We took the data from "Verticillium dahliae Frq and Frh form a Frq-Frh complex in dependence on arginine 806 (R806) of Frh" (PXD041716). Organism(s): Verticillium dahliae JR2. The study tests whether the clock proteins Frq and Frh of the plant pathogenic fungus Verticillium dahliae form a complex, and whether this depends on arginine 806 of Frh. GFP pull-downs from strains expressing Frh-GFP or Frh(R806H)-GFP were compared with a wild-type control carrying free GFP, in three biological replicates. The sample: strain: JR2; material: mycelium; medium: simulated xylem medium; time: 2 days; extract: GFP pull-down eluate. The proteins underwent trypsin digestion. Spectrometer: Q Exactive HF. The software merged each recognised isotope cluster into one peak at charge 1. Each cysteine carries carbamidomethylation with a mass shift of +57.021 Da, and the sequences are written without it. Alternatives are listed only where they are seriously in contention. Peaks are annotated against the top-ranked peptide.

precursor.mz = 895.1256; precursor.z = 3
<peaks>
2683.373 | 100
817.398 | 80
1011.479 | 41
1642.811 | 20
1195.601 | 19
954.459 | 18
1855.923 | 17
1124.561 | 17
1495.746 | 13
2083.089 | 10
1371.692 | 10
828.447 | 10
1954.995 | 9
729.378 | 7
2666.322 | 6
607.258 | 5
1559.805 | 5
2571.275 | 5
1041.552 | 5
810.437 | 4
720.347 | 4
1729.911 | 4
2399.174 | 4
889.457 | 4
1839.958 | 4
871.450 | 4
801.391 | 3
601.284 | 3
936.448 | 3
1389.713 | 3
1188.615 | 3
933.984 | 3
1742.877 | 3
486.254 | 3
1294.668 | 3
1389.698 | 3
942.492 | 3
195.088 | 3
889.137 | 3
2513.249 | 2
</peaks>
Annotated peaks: 2683.373: prec, 817.398: y8, 1011.479: y10, 1642.811: y17, 1195.601: y12, 954.459: y9, 1855.923: y19, 1124.561: y11, 1495.746: y16, 2083.089: y21, 1371.692: b14-H2O, 828.447: b8, 1954.995: y20, 729.378: b7, 607.258: y6, 1559.805: b16, 1041.552: b10, 810.437: b8-H2O, 720.347: y7, 1729.911: b18, 889.457: prec-NH3+++, 871.450: y18++, 601.284: b6, 936.448: y9-H2O, 1188.615: b11, 933.984: b19++, 486.254: b5, 1294.668: y13, 1389.698: b14, 942.492: b9, 195.088: GH internal, 2513.249: y25
Putative peptide: LGLSDDKVNVFGGSVAIGHPLGCSGAR (secure)
Modified residues: only the fixed ones
Monoisotopic mass: 2682.3548 Da
Precursor mass error: +0.1 ppm
Taxon: Verticillium dahliae